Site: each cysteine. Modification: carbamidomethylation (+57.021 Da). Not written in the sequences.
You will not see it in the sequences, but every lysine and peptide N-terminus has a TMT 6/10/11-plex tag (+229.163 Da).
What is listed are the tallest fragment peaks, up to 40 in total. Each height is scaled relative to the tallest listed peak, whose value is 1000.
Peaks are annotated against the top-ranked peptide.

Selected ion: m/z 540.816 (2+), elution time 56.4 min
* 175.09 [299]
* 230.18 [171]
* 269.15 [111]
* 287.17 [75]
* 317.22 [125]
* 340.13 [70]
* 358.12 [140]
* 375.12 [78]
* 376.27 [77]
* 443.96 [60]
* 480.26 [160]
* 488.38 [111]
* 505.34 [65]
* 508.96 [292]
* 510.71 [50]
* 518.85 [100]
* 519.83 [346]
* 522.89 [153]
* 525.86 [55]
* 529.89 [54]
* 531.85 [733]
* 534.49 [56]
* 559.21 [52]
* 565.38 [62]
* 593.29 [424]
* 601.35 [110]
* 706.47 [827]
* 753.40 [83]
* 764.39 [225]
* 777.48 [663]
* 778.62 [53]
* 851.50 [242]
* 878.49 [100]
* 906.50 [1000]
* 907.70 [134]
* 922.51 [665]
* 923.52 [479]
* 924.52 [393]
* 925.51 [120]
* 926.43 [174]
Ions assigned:
mz,ion
175.09,y_1
375.12,y_3
488.38,y_4
601.35,y_5
764.39,y_6
317.22,b_1
480.26,b_2
593.29,b_3
706.47,b_4
777.48,b_5
906.50,b_6
287.17,y_2-NH3
358.12,y_3-NH3
565.38,a_3
878.49,a_6
531.85,precursor-H2O++
778.62,b_5 isotope
Candidate: SYLLAER
Probability: 99%
Molecular formula: C46[13C]4H82N11[15N]O14
Monoisotopic mass: 1079.6178 Da
Explained intensity: 56%
Bonds covered: 6 of 6
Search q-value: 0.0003
From protein: Protein-glutamine gamma-glutamyltransferase 2 (TGM2, P21980)
Protein positions: 574-580
Taxon: Homo sapiens
Measured neutral mass: 1079.617 Da
Termini: one end was not made by the enzyme
Residues whose order the peaks leave open: none

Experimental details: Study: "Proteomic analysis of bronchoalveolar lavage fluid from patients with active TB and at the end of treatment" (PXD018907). The origin of the sample is Homo sapiens. Recorded for this sample: material: bronchoalveolar lavage fluid supernatant; mixed groups: active TB pretreatment and end of treatment in one TMT set; extract: albumin and IgG depleted, C18 StageTip fractionated peptides; fraction: fraction 4. The protease here was trypsin. Instrument: Orbitrap Fusion Lumos, CID. The fragment scans are low resolution (about ±0.5 m/z).